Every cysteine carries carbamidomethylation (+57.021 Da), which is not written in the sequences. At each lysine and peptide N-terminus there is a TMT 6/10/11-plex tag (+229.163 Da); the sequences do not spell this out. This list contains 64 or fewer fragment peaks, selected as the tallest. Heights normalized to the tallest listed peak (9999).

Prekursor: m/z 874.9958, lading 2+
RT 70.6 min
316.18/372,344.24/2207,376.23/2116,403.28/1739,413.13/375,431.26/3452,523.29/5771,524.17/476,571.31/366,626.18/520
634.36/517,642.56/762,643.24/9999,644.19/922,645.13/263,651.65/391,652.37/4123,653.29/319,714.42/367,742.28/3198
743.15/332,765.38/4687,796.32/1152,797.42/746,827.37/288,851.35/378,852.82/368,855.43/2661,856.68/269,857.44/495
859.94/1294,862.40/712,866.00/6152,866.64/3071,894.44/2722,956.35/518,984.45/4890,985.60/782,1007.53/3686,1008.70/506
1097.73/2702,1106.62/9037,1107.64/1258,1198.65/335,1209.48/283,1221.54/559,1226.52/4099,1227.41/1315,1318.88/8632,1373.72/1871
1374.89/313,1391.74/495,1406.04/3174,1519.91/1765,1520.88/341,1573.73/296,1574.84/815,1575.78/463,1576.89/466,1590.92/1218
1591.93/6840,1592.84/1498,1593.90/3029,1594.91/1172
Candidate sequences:
  NSPDVLEIEFK	high, 99%
Modified residues: only the fixed ones
Molecular formula: C74[13C]8H131N15[15N]2O24
Theoretical neutral mass: 1747.9762 Da
Error: +0.5 ppm
Bonds covered: 10 of 10
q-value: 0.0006
Species: Mus musculus
Measured neutral mass: 1747.977 Da
Residues the ladder does not order: none
Peak assignments: 376.23 y1 +K; 523.29 y2 +F; 652.37 y3 +E; 765.38 y4 +I; 894.44 y5 +E; 1007.53 y6 +L; 1106.62 y7 +V; 1221.54 y8 +D; 1318.88 y9 +P; 344.24 b1 +N; 431.26 b2 +S; 643.24 b4 +PD; 742.28 b5 +V; 855.43 b6 +L; 984.45 b7 +E; 1097.73 b8 +I; 1226.52 b9 +E; 1373.72 b10 +F; 634.36 y3-H2O; 413.13 b2-H2O; 626.18 b4-NH3; 1209.48 b9-NH3; 316.18 a1; 403.28 a2; 714.42 a5; 827.37 a6; 1198.65 a9; 866.00 precursor-H2O 2+; 524.17 y2 isotope; 644.19 b4 isotope; 653.29 y3 isotope; 743.15 b5 isotope; 985.60 b7 isotope; 1008.70 y6 isotope; 1107.64 y7 isotope; 1227.41 b9 isotope; 1374.89 b10 isotope

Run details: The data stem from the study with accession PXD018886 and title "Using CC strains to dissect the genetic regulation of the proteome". Sample source (organism): Mus musculus. Liver proteomes from male and female mice of 58 Collaborative Cross inbred strains were profiled to study genetic and sex regulation of protein abundance and map protein QTLs. Samples were multiplexed in twelve TMT11plex sets with a pooled reference channel, each fractionated before LC-MS/MS. The sample: material: liver; strain: Collaborative Cross inbred strains (mixed); mixed: 10 Collaborative Cross mice of both sexes plus pooled reference channel. The sample was digested using trypsin. Recorded with CID fragmentation (instrument: Orbitrap Fusion Lumos). Fragment masses are of low resolution, good to about 0.5 m/z.